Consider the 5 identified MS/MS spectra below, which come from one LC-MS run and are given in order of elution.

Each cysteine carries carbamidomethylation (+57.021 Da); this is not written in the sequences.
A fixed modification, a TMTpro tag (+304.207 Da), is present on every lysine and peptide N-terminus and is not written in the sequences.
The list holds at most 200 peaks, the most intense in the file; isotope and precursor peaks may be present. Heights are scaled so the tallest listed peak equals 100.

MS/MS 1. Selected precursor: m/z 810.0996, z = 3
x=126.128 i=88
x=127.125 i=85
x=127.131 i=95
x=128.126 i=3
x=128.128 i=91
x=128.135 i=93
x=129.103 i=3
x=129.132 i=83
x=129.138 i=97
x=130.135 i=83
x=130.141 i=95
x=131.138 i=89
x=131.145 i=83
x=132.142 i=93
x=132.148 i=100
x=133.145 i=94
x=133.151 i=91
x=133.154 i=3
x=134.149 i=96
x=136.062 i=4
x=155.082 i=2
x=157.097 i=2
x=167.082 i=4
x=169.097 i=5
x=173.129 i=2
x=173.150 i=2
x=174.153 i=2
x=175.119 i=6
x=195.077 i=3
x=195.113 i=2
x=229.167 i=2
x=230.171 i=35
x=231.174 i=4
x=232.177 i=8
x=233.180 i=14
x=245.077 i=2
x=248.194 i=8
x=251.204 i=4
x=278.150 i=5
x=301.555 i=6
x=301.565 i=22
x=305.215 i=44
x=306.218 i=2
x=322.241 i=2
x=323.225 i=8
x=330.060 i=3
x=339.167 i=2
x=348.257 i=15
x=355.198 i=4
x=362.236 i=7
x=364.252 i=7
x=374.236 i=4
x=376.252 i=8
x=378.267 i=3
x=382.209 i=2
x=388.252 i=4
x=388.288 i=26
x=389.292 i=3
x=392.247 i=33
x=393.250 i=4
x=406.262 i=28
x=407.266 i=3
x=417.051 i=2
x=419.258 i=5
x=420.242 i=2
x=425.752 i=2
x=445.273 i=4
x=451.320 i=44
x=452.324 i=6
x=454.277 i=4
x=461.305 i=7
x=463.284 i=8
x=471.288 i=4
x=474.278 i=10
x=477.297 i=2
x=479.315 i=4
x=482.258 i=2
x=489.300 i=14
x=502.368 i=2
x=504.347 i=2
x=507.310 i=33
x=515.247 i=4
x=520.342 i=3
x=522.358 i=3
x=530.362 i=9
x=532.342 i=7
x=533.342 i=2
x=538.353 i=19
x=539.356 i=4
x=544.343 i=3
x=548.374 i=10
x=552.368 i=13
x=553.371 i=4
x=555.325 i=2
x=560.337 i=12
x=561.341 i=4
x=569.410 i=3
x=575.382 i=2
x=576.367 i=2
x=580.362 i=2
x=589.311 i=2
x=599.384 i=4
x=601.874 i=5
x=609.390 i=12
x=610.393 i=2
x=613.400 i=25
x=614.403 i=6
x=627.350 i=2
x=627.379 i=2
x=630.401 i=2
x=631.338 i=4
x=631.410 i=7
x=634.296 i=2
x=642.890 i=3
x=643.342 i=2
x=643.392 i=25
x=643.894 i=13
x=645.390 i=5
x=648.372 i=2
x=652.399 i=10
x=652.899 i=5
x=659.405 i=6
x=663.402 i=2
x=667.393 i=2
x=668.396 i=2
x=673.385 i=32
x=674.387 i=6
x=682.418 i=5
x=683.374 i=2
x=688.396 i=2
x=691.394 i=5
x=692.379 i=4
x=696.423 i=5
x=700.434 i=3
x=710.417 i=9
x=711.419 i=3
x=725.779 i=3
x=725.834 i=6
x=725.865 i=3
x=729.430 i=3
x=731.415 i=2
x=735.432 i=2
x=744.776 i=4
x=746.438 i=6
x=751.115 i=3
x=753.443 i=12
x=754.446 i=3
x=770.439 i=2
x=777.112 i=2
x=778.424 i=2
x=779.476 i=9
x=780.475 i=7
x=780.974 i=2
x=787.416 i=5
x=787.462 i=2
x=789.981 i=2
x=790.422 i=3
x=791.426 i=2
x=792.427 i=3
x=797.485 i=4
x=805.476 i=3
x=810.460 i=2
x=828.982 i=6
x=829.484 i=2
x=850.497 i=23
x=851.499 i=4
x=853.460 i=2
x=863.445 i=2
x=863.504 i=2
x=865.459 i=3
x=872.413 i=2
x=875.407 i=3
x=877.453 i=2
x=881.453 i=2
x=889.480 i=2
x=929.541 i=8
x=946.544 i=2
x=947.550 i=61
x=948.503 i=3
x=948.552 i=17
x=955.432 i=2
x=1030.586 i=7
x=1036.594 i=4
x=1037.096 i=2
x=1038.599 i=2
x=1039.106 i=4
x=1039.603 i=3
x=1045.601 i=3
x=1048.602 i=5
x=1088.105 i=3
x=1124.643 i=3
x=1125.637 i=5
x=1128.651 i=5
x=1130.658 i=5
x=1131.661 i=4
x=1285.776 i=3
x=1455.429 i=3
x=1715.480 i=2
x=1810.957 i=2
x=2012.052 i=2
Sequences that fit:
1) TTPS(+79.97)PKT(+79.97)PPGSASK [99%]
From protein: Microtubule-associated protein (Mapt, B1AQW2); Species: Mus musculus; Measured neutral mass: 2427.277 Da; Order not fixed by the main ion series: P3-T7
Marked peaks: 132.148 -> reporter; 129.138 -> reporter; 134.149 -> reporter; 127.131 -> reporter; 130.141 -> reporter; 133.145 -> reporter; 128.135 -> reporter; 132.142 -> reporter; 133.151 -> reporter; 128.128 -> reporter; 131.138 -> reporter; 126.128 -> reporter; 127.125 -> reporter; 131.145 -> reporter; 129.132 -> reporter; 130.135 -> reporter; 947.550 -> y7; 451.320 -> y1; 305.215 -> whole tag; 507.310 -> b2; 673.385 -> b4-98; 406.262 -> b1; 850.497 -> y6; 538.353 -> y2; 948.552 -> y7 iso1; 489.300 -> b2-18; 753.443 -> y5; 609.390 -> y3; 474.278 -> y7^2+; 929.541 -> y7-18; 1030.586 -> y8-98; 452.324 -> y1 iso1; 674.387 -> b4-98 iso1; 696.423 -> y4; 601.874 -> b6-98^2+; 479.315 -> a2; 692.379 -> b7-98^2+; 539.356 -> y2 iso1; 851.499 -> y6 iso1; 378.267 -> a1; 133.154 -> reporter; 754.446 -> y5 iso1; 520.342 -> y2-18; 407.266 -> b1 iso1; 128.126 -> reporter; 770.439 -> b5-98; 610.393 -> y3 iso1; 735.432 -> y5-18; 306.218 -> whole tag iso1; 425.752 -> y6^2+; 576.367 -> a3; 339.167 -> int(PPGS)

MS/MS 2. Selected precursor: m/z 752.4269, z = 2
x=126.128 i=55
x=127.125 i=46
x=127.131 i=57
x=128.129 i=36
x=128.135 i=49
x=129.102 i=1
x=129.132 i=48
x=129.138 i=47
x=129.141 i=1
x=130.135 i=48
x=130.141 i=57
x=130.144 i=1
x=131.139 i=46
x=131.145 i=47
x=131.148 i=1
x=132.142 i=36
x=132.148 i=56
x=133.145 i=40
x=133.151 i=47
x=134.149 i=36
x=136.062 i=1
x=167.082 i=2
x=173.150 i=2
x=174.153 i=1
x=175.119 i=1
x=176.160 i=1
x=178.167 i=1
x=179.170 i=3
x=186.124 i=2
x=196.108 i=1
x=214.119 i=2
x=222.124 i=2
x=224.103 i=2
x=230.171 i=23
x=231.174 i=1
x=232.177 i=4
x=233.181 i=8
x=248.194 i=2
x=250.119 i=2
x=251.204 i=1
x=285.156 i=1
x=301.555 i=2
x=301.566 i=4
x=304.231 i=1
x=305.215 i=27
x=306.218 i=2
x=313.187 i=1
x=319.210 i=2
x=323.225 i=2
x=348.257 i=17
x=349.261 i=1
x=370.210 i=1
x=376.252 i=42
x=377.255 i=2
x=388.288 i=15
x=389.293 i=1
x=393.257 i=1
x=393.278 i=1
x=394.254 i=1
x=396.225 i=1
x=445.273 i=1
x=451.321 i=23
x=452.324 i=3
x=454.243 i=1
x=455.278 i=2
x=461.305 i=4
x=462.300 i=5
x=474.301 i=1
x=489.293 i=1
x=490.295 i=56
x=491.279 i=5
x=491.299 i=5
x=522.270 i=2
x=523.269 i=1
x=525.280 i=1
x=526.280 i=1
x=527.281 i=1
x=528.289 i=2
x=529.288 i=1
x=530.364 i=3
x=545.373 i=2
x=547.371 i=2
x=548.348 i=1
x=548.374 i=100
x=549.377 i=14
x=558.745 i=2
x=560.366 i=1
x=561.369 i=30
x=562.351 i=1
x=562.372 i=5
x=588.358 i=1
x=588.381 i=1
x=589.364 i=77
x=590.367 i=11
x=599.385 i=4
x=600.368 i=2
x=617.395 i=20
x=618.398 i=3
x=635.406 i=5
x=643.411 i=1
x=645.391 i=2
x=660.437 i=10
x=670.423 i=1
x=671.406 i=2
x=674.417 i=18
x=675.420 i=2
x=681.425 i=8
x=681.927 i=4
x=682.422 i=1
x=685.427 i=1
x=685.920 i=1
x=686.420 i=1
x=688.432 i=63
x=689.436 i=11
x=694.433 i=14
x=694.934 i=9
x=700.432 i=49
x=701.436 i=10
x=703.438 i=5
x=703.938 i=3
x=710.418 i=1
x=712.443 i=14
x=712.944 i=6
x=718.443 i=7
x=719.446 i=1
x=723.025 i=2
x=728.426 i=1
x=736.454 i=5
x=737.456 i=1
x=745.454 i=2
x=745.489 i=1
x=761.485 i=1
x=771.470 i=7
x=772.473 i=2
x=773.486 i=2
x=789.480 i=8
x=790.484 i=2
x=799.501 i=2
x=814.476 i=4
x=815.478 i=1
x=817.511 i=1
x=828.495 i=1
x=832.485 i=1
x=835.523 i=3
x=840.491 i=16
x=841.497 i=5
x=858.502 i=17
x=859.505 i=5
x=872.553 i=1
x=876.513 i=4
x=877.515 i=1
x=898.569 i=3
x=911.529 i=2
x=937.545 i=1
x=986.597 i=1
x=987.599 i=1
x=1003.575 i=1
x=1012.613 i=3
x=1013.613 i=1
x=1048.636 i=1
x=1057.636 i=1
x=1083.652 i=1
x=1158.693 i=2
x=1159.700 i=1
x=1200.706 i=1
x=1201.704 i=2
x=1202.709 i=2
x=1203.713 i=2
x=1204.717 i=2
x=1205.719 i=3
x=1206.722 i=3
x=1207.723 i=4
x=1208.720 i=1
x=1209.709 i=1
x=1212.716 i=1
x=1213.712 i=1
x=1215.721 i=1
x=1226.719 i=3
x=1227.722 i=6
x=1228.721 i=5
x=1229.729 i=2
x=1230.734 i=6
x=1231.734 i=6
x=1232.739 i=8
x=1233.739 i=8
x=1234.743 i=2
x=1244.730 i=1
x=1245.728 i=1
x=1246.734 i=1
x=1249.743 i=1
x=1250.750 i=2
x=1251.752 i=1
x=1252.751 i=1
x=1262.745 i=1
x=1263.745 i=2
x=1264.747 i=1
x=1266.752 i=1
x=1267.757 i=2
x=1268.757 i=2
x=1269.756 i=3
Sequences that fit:
1) ANVVTS(+79.97)PK [95%]
Measured neutral mass: 1502.839 Da; Order not fixed by the main ion series: none
Marked peaks: 548.374 -> y2; 589.364 -> b3; 688.432 -> b4; 130.141 -> reporter; 127.131 -> reporter; 132.148 -> reporter; 490.295 -> b2; 126.128 -> reporter; 128.135 -> reporter; 129.132 -> reporter; 130.135 -> reporter; 133.151 -> reporter; 131.145 -> reporter; 129.138 -> reporter; 127.125 -> reporter; 131.139 -> reporter; 376.252 -> b1; 133.145 -> reporter; 132.142 -> reporter; 128.129 -> reporter; 134.149 -> reporter; 561.369 -> a3; 305.215 -> whole tag; 451.321 -> y1; 617.395 -> y3-98; 858.502 -> b6-98; 348.257 -> a1; 549.377 -> y2 iso1; 590.367 -> b3 iso1; 689.436 -> b4 iso1; 660.437 -> a4; 789.480 -> b5; 718.443 -> y4-98; 771.470 -> b5-18; 562.372 -> a3 iso1; 462.300 -> a2; 491.299 -> b2 iso1; 859.505 -> b6-98 iso1; 703.438 -> parent-98^2+; 703.938 -> parent-98^2+ iso1; 618.398 -> y3-98 iso1; 530.364 -> y2-18; 452.324 -> y1 iso1; 306.218 -> whole tag iso1; 214.119 -> int(NV); 186.124 -> int(NV-28); 671.406 -> b4-17; 377.255 -> b1 iso1; 772.473 -> b5-18 iso1; 790.484 -> b5 iso1; 313.187 -> int(NVV); 719.446 -> y4-98 iso1; 817.511 -> y5-98; 129.141 -> reporter; 670.423 -> b4-18; 761.485 -> a5; 130.144 -> reporter; 349.261 -> a1 iso1; 131.148 -> reporter

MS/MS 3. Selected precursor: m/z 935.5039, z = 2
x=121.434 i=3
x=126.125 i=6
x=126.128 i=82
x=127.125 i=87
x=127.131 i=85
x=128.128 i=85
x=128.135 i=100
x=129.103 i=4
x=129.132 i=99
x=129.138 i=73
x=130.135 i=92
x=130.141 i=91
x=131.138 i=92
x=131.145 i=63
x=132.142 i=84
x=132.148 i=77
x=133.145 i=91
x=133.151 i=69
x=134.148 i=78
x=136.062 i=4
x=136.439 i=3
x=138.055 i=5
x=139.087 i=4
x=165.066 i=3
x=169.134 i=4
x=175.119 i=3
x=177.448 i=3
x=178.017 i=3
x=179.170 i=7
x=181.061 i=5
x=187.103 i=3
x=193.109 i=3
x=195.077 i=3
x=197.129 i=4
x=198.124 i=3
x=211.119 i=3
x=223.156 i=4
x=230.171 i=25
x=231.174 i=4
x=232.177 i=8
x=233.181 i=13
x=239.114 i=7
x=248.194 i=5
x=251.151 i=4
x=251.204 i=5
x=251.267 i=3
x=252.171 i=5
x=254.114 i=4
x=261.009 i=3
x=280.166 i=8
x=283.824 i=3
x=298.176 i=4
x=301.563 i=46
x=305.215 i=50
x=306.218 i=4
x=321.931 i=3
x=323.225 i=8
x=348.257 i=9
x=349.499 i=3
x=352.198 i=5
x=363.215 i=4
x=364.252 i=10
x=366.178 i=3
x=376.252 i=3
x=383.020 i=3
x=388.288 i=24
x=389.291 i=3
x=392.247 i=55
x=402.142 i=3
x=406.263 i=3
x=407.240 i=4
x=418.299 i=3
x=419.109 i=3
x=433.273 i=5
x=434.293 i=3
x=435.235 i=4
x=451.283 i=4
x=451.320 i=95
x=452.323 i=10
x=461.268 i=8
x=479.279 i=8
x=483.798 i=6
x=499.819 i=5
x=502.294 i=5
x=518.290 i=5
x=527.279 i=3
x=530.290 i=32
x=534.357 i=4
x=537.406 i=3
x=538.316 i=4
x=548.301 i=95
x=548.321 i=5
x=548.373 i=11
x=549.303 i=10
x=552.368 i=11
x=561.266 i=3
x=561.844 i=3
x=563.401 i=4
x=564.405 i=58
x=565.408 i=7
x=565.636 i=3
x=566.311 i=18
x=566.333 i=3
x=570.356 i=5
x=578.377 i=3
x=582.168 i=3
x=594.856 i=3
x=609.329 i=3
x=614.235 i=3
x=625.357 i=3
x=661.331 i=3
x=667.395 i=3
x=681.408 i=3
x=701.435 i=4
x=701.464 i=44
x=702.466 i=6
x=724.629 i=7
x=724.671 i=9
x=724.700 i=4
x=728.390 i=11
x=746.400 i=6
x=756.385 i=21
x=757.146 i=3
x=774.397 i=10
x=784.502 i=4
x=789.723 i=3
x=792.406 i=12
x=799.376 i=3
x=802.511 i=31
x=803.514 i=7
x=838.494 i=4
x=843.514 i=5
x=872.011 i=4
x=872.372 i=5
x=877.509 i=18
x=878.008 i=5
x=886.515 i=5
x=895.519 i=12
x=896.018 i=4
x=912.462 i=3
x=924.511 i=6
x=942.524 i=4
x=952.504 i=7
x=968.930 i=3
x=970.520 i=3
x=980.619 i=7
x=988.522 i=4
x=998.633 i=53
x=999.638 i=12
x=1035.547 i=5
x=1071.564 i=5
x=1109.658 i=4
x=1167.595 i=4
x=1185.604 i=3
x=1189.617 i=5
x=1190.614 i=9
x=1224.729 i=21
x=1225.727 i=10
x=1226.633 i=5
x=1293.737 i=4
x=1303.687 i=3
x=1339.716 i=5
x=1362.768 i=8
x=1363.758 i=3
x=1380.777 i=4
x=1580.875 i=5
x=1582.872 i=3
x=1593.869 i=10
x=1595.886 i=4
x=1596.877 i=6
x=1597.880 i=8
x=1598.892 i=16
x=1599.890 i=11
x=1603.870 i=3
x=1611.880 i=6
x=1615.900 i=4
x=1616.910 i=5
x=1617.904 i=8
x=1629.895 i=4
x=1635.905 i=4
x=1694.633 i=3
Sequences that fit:
1) SSS(+79.97)PEPVTHLK [99%]
From protein: Rho GTPase-activating protein 1 (Arhgap1, Q5FWK3); Species: Mus musculus; Measured neutral mass: 1868.993 Da; Order not fixed by the main ion series: P4-E5, P6-V7
Marked peaks: 128.135 -> reporter; 129.132 -> reporter; 548.301 -> b3-98; 451.320 -> y1; 131.138 -> reporter; 130.135 -> reporter; 130.141 -> reporter; 133.145 -> reporter; 127.125 -> reporter; 127.131 -> reporter; 128.128 -> reporter; 132.142 -> reporter; 126.128 -> reporter; 134.148 -> reporter; 132.148 -> reporter; 129.138 -> reporter; 133.151 -> reporter; 131.145 -> reporter; 564.405 -> y2; 392.247 -> b1; 998.633 -> y6; 305.215 -> whole tag; 701.464 -> y3; 802.511 -> y4; 1224.729 -> y8; 999.638 -> y6 iso1; 549.303 -> b3-98 iso1; 774.397 -> b5-98; 364.252 -> a1; 452.323 -> y1 iso1; 1225.727 -> y8 iso1; 461.268 -> b2-18; 479.279 -> b2; 280.166 -> int(PVT-18); 565.408 -> y2 iso1; 980.619 -> y6-18; 803.514 -> y4 iso1; 239.114 -> int(TH); 702.466 -> y3 iso1; 126.125 -> reporter; 872.372 -> b5; 548.321 -> int(PVTHL); 499.819 -> y6^2+; 1071.564 -> b8-98; 886.515 -> parent-98^2+; 352.198 -> int(THL); 451.283 -> a2; 1109.658 -> y7-18; 298.176 -> int(PVT); 197.129 -> int(PV); 169.134 -> int(PV-28); 784.502 -> y4-18; 223.156 -> int(HL-28); 1380.777 -> y10-98; 251.151 -> int(HL); 435.235 -> int(PVTH); 306.218 -> whole tag iso1; 661.331 -> int(PEPVTH); 434.293 -> y1-17; 970.520 -> b7-98; 211.119 -> int(TH-28)

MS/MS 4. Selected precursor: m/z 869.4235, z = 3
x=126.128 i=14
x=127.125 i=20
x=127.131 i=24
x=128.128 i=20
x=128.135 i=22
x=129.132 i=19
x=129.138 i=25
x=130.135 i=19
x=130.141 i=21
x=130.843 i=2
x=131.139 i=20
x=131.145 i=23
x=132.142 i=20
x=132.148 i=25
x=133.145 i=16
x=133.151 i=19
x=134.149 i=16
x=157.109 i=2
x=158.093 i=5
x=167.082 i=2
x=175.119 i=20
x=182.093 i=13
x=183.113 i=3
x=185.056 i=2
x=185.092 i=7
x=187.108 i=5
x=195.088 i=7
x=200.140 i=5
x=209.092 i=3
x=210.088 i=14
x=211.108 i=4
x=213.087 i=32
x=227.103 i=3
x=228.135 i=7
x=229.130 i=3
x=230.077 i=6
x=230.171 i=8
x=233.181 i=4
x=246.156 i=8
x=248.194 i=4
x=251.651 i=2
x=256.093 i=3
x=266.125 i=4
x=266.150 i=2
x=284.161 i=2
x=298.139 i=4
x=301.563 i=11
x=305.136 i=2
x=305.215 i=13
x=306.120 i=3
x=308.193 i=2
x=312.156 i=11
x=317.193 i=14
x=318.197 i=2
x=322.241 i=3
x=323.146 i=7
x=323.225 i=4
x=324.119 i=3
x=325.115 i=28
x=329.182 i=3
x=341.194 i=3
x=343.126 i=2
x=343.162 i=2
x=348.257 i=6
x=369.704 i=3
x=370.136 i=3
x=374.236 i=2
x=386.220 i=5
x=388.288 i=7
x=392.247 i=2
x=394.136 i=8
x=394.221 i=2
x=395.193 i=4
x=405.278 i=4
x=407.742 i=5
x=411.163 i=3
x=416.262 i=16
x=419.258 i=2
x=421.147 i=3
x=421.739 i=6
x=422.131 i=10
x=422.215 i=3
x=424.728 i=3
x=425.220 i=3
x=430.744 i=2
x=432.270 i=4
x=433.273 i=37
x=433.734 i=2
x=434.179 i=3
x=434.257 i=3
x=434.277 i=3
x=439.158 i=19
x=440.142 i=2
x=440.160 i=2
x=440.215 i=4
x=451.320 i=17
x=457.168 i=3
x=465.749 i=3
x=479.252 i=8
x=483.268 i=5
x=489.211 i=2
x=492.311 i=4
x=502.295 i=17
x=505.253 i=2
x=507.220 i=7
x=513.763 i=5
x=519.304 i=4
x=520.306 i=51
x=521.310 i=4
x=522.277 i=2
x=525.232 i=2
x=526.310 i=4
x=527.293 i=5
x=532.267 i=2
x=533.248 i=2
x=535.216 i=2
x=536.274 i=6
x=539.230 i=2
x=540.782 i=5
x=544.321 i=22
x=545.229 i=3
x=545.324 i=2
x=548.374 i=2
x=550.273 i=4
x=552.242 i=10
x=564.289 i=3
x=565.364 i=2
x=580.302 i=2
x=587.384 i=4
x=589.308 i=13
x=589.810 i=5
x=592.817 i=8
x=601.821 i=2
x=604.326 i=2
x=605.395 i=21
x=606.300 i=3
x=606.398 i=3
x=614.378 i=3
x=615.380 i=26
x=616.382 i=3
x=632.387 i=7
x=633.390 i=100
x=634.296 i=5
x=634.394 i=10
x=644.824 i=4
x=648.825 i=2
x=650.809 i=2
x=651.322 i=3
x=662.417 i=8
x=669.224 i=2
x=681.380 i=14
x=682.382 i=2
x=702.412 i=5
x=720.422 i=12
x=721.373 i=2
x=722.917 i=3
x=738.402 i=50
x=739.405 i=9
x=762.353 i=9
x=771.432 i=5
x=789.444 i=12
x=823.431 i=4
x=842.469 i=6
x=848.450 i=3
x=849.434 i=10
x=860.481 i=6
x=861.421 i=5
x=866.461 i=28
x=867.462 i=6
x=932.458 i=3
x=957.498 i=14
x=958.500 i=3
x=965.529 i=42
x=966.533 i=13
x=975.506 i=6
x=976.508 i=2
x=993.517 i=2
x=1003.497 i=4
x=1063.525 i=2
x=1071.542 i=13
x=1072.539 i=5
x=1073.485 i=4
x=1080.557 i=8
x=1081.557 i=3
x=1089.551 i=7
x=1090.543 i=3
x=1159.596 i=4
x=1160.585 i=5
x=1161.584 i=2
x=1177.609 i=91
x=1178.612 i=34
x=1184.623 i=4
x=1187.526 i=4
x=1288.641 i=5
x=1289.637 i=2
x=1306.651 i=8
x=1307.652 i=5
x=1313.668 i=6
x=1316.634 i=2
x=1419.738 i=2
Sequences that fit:
1) QSLSS(+79.97)ADNLEPDVQGHQVAAR [95%]
From protein: Brefeldin A-inhibited guanine nucleotide-exchange protein 2 (Arfgef2, A2A5R2); Species: Mus musculus; Measured neutral mass: 2605.249 Da; Order not fixed by the main ion series: S5-D7
Marked peaks: 633.390 -> b3; 1177.609 -> y11; 520.306 -> b2; 738.402 -> y7; 965.529 -> y9; 433.273 -> b1; 1178.612 -> y11 iso1; 213.087 -> int(PD); 866.461 -> y8; 615.380 -> b3-18; 129.138 -> reporter; 132.148 -> reporter; 127.131 -> reporter; 131.145 -> reporter; 128.135 -> reporter; 544.321 -> y5; 130.141 -> reporter; 605.395 -> a3; 131.139 -> reporter; 128.128 -> reporter; 127.125 -> reporter; 132.142 -> reporter; 175.119 -> y1; 439.158 -> int(LSS(+79.97)A); 129.132 -> reporter; 130.135 -> reporter; 133.151 -> reporter; 502.295 -> b2-18; 133.145 -> reporter; 134.149 -> reporter; 416.262 -> y4; 126.128 -> reporter; 681.380 -> y6; 317.193 -> y3; 966.533 -> y9 iso1; 589.308 -> y11^2+; 305.215 -> whole tag; 720.422 -> b4; 789.444 -> b5-98; 312.156 -> int(PDV); 634.394 -> b3 iso1; 849.434 -> y8-17; 739.405 -> y7 iso1; 1080.557 -> y10; 1306.651 -> y12; 246.156 -> y2; 323.146 -> int(QGH); 1089.551 -> b8-98; 195.088 -> int(GH); 228.135 -> int(NL); 185.092 -> int(PD-28); 867.462 -> y8 iso1; 860.481 -> b6-98; 230.077 -> int(DN); 975.506 -> b7-98; 634.296 -> int(PDVQGH); 1160.585 -> y11-17; 1307.652 -> y12 iso1; 589.810 -> y11^2+ iso1; 527.293 -> y5-17; 1288.641 -> y12-18; 483.268 -> y9^2+; 200.140 -> int(NL-28); 158.093 -> y1-17; 540.782 -> y10^2+; 702.412 -> b4-18; 521.310 -> b2 iso1; 644.824 -> y12-18^2+; 440.215 -> int(PDVQ); 492.311 -> a2; 1073.485 -> b7; 266.125 -> int(HQ); 1187.526 -> b8; 1159.596 -> y11-18; 405.278 -> a1; 209.092 -> int(EP-18); 425.220 -> y8-17^2+; 341.194 -> y6^2+; 616.382 -> b3-18 iso1; 1081.557 -> y10 iso1; 229.130 -> y2-17; 369.704 -> y7^2+; 422.215 -> int(VQGH); 227.103 -> int(EP); 606.398 -> a3 iso1; 1289.637 -> y12-18 iso1; 532.267 -> y10-17^2+; 682.382 -> y6 iso1; 343.162 -> int(DNL); 1419.738 -> y13; 721.373 -> y7-17; 440.160 -> int(LSS(+79.97)A) iso1; 433.734 -> y8^2+; 1063.525 -> y10-17; 1161.584 -> y11-17 iso1; 580.302 -> y11-18^2+; 157.109 -> y1-18; 976.508 -> b7-98 iso1; 318.197 -> y3 iso1; 545.324 -> y5 iso1

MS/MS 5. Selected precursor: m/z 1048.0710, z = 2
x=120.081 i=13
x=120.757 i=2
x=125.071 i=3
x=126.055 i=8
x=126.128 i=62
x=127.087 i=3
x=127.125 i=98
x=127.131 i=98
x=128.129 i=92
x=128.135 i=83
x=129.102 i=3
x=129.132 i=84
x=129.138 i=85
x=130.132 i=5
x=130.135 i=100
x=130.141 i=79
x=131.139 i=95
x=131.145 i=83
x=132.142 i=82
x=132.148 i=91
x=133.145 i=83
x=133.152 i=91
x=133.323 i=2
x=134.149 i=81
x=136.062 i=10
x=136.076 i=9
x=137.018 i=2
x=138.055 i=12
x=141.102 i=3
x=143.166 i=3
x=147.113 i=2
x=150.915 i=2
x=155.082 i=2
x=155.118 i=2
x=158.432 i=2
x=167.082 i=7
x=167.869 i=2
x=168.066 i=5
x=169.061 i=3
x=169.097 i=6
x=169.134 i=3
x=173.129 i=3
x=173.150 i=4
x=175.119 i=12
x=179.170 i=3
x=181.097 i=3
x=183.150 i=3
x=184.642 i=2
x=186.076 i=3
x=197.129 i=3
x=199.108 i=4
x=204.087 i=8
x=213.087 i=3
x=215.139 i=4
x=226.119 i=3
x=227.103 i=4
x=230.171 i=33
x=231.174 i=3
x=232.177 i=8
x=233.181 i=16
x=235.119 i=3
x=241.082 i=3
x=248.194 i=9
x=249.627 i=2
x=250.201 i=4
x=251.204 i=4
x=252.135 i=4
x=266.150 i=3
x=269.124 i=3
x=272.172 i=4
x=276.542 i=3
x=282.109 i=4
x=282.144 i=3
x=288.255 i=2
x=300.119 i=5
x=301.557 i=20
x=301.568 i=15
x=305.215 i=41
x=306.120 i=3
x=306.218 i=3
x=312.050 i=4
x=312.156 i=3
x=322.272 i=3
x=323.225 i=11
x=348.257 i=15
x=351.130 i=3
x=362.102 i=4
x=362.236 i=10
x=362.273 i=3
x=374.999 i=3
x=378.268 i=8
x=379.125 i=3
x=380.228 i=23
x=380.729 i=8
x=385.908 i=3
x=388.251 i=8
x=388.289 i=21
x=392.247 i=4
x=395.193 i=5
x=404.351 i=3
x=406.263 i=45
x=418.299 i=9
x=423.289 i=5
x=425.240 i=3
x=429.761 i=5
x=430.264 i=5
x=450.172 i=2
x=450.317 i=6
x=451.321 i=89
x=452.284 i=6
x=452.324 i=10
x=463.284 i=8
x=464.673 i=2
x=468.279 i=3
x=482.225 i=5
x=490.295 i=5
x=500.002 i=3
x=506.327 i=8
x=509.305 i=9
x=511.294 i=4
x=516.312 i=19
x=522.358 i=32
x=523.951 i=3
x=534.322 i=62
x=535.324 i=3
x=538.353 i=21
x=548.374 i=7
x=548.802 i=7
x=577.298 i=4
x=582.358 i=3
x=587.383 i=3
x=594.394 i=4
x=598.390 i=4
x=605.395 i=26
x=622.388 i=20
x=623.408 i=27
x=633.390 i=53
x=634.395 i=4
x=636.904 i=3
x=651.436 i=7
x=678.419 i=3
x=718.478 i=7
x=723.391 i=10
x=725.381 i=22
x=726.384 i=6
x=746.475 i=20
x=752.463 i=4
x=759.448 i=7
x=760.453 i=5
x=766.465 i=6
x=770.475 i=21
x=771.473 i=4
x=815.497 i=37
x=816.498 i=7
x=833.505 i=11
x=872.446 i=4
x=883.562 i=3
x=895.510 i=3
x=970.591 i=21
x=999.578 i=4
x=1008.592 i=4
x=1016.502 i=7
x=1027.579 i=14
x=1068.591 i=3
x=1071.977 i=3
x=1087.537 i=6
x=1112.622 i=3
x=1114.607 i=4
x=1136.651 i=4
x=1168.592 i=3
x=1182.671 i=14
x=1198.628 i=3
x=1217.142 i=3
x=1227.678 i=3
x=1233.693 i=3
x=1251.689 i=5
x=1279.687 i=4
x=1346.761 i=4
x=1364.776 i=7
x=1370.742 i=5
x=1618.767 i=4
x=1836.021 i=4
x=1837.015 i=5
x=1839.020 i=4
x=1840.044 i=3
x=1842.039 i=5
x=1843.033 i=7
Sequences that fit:
1) TQVLS(+79.97)PDSLFTAK [99%]
From protein: Afadin (Afdn, Q9QZQ1); Species: Mus musculus; Measured neutral mass: 2094.127 Da; Order not fixed by the main ion series: P6-D7
Marked peaks: 130.135 -> reporter; 127.125 -> reporter; 127.131 -> reporter; 131.139 -> reporter; 128.129 -> reporter; 132.148 -> reporter; 133.152 -> reporter; 451.321 -> y1; 129.138 -> reporter; 129.132 -> reporter; 133.145 -> reporter; 128.135 -> reporter; 131.145 -> reporter; 132.142 -> reporter; 134.149 -> reporter; 130.141 -> reporter; 534.322 -> b2; 126.128 -> reporter; 633.390 -> b3; 406.263 -> b1; 305.215 -> whole tag; 815.497 -> b5-98; 522.358 -> y2; 623.408 -> y3; 605.395 -> a3; 970.591 -> y6; 770.475 -> y4; 746.475 -> b4; 516.312 -> b2-18; 1027.579 -> b7-98; 1182.671 -> y8; 120.081 -> F immonium; 452.324 -> y1 iso1; 506.327 -> a2; 378.268 -> a1; 718.478 -> a4; 816.498 -> b5-98 iso1; 1364.776 -> y10-98; 130.132 -> reporter; 1251.689 -> y9-98; 300.119 -> int(PDS); 752.463 -> y4-18; 1114.607 -> b8-98; 282.109 -> int(PDS-18); 634.395 -> b3 iso1; 771.473 -> y4 iso1; 1068.591 -> y7-17; 306.218 -> whole tag iso1; 535.324 -> b2 iso1; 883.562 -> y5; 213.087 -> int(PD)

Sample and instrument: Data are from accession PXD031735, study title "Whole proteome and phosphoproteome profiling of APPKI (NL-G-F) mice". The sample under study is from Mus musculus. Conditions of this sample: material: brain. Proteins were digested with trypsin. Instrument and fragmentation method: Q Exactive HF, HCD.